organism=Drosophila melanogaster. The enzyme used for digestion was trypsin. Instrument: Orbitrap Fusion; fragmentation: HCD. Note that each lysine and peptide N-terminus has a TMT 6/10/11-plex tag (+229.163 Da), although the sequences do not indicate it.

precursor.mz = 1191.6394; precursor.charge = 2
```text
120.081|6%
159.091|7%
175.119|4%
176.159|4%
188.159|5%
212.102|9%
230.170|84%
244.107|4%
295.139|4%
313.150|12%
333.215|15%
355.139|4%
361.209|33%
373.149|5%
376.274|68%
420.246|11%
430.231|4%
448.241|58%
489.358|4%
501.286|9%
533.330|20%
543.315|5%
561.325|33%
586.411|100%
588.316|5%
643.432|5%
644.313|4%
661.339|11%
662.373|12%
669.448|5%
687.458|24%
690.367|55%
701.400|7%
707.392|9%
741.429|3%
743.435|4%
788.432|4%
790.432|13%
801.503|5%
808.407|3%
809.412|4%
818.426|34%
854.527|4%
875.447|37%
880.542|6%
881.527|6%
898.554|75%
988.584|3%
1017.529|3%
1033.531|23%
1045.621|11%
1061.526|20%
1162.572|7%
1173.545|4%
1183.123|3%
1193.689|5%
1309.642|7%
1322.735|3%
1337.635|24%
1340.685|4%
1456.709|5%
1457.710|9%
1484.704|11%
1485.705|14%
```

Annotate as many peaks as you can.
376.274 is y1, 489.358 is y2, 586.411 is y3, 687.458 is y4, 801.503 is y5, 898.554 is y6, 1045.621 is y7, 361.209 is b1, 448.241 is b2, 561.325 is b3, 690.367 is b4, 818.426 is b5, 875.447 is b6, 1061.526 is b7, 1337.635 is b9, 1484.704 is b10, 669.448 is y4-H2O, 880.542 is y6-H2O, 881.527 is y6-NH3, 430.231 is b2-H2O, 543.315 is b3-H2O, 1173.545 is b8-NH3, 333.215 is a1, 420.246 is a2, 533.330 is a3, 662.373 is a4, 790.432 is a5, 1033.531 is a7, 1309.642 is a9, 1456.709 is a10, 1183.123 is precursor-NH3++, 212.102 is int PN, 244.107 is int GW, 295.139 is int PNT-H2O, 313.150 is int PNT, 355.139 is int GWE-H2O, 373.149 is int GWE, 120.081 is imm. F, 159.091 is imm. W, 230.170 is tag ion, 1485.705 is b10 isotope

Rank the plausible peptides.
MSIEQGWEFFPNTPIK
Chance of being right: 0.90
Lower-ranked matches: nothing close